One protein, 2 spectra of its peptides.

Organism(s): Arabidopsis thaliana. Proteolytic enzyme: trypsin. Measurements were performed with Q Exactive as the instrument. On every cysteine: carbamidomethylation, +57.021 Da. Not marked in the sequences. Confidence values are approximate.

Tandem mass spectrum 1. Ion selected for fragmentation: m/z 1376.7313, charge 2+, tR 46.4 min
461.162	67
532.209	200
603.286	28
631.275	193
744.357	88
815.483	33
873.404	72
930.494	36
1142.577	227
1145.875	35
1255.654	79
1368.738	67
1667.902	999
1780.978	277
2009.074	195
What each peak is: 461.162 b4 | 532.209 b5 | 631.275 b6 | 744.357 b7 | 815.483 y7 | 873.404 b8 | 930.494 y8 | 1142.577 y10 | 1255.654 y11 | 1368.738 y12 | 1667.902 y15 | 1780.978 y16 | 2009.074 y18
First choice: [-17.0265]-QYADAVIEVLPTTLIPDDNEGKVLR
Match confidence: confident, 99%
Competing matches: -

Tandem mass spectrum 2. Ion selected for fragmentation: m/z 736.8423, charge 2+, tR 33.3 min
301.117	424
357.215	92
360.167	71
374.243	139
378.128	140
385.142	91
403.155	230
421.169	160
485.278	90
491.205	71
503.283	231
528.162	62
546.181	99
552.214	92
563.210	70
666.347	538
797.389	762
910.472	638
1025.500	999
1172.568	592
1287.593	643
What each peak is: 301.117 b3 | 357.215 y3-NH3 | 374.243 y3 | 378.128 internal DFD | 485.278 y4-H2O | 503.283 y4 | 546.181 b5-NH3 | 552.214 internal MYEQ | 563.210 b5 | 666.347 y5 | 797.389 y6 | 910.472 y7 | 1025.500 y8 | 1172.568 y9 | 1287.593 y10
First choice: ANDFDLMYEQVK
Match confidence: confident, 99%
Competing matches: -

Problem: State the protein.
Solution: Phosphoribulokinase, chloroplastic (At1g32060, P25697).

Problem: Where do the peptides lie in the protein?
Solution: ANDFDLMYEQVK (124-135), QYADAVIEVLPTTLIPDDNEGKVLR (236-260).

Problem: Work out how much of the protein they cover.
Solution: They account for 37 of the protein's 395 residues (9%).